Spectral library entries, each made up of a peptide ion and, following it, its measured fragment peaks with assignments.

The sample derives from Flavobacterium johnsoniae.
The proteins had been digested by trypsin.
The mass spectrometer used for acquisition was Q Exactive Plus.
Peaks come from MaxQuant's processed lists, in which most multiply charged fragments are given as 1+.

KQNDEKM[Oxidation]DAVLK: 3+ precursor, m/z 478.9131
1. 108.832 5
2. 129.102 100 y1-H2O
3. 130.086 18 y1-NH3
4. 140.334 5
5. 140.346 5
6. 147.113 40 y1
7. 240.135 10 b2-NH3
8. 260.197 6 y2
9. 274.608 5
10. 289.136 6
11. 423.183 6
12. 430.303 7 y4
13. 451.905 17
14. 452.573 7
15. 457.918 10
16. 486.229 12 b4
17. 545.331 7 y5
18. 557.299 15
19. 608.321 10
20. 669.401 34
21. 692.360 7 y6
22. 896.774 6
23. 976.680 7
24. 1274.947 7
25. 1434.740 50
Certainty: near certain

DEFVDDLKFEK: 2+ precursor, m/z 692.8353
1. 101.072 6
2. 102.055 6 Imm-E
3. 103.054 2
4. 105.066 2
5. 110.071 8
6. 115.006 2
7. 120.081 78 Imm-F
8. 129.102 33 y1-H2O
9. 130.065 5
10. 130.086 13 y1-NH3
11. 132.154 2
12. 136.076 14
13. 147.113 22 y1
14. 157.097 2
15. 159.077 5
16. 159.092 11
17. 171.149 2
18. 173.128 65
19. 174.054 3
20. 175.119 6
21. 181.060 10
22. 183.112 3
23. 183.149 2
24. 185.055 3
25. 185.165 2
26. 199.071 5
27. 199.180 6
28. 201.123 34
29. 203.776 2
30. 215.139 8
31. 217.082 47 a2
32. 217.102 2
33. 219.149 24 int. FV-CO
34. 240.133 3
35. 243.134 12
36. 245.076 100 b2
37. 247.144 4 int. FV
38. 258.144 3 y2-H2O
39. 261.156 11
40. 277.117 6 int. EF
41. 294.180 2
42. 302.139 2
43. 314.206 6
44. 330.131 5 int. VDD
45. 347.127 2
46. 362.168 4 int. FVD
47. 364.147 4 a3
48. 372.176 2
49. 374.240 9
50. 392.145 41 b3
51. 423.224 17 y3
52. 443.211 5 int. VDDL
53. 477.197 5 int. FVDD
54. 487.325 5
55. 497.268 4 y8 2+
56. 550.295 3
57. 551.315 10 y4
58. 583.267 3
59. 619.313 5
60. 664.405 15 y5
61. 696.351 4
62. 697.455 16
63. 707.165 3
64. 718.370 5
65. 748.352 4
66. 779.425 13 y6
67. 811.499 5
68. 847.414 5
69. 854.380 4
70. 865.444 5
71. 876.440 5 y7-H2O
72. 894.295 2
73. 894.454 94 y7
74. 940.541 14
75. 993.521 65 y8
76. 1069.583 8
77. 1070.573 6
78. 1140.582 32
79. 1140.590 28 y9
80. 1182.675 17
81. 1183.654 8
Certainty: near certain